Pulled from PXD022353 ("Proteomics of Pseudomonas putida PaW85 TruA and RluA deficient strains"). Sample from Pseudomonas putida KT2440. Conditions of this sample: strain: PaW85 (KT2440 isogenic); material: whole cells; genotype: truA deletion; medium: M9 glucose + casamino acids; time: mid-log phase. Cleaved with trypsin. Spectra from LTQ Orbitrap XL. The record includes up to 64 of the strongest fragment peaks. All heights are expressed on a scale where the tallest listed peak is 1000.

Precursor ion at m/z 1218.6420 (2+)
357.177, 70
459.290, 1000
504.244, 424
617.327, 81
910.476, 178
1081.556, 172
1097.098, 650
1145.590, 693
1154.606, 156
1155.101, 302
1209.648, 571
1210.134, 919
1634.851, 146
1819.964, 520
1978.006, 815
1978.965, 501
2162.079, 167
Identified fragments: 459.290 (y4), 1634.851 (y14), 1819.964 (y16), 910.476 (y16²⁺), 1097.098 (y19²⁺), 1154.606 (y20²⁺), 357.177 (b4), 504.244 (b5), 617.327 (b6), 1978.006 (b18), 2162.079 (b20), 1081.556 (b20²⁺), 1145.590 (b21²⁺), 1209.648 (precursor-H2O²⁺), 1210.134 (precursor-NH3²⁺), 1155.101 (y20²⁺+i)
Peptide: AGDLFIGKEEASLRDIFDALQK
Confidence: high
Elemental formula: C109H174N28O35 | Theoretical neutral mass: 2435.2696 Da | Error: -0.1 ppm | Bond coverage: 9 of 21 | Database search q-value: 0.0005 | Taxon: Pseudomonas putida | Measured neutral mass: 2435.269 Da | Residues the ladder does not order: A1-G2, G7-K8, E9-D18, A19-L20